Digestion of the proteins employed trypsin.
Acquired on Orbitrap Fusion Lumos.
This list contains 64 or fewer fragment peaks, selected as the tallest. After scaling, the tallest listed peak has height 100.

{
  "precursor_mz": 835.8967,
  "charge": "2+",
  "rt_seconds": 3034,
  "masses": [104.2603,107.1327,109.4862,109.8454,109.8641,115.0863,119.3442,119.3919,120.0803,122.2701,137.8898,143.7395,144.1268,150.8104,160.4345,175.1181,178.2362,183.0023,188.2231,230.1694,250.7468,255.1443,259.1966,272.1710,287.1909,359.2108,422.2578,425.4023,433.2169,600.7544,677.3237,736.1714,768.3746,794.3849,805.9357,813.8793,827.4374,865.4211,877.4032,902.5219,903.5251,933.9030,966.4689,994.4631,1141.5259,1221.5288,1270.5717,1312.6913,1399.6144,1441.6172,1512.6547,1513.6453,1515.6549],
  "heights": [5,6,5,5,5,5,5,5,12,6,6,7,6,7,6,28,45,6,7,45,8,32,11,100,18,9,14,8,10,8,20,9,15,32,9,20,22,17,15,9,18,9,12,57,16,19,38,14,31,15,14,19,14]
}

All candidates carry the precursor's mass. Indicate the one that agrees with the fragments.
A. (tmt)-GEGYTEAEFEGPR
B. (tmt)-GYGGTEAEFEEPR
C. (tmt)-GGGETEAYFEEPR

B = (tmt)-GYGGTEAEFEEPR. Looking at matched b and y ions, we get 4 for A, 12 for B and 8 for C.

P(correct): 0.99
Peak labels:
mz,ion
272.1710,y2
994.4631,b8
230.1694,cleaved tag
1270.5717,b10
255.1443,y2-NH3
794.3849,b6
1399.6144,b11
175.1181,y1
677.3237,y5
1221.5288,y11
287.1909,b1
865.4211,b7
1141.5259,b9
877.4032,y7
422.2578,a2
120.0803,immonium F
966.4689,a8
259.1966,a1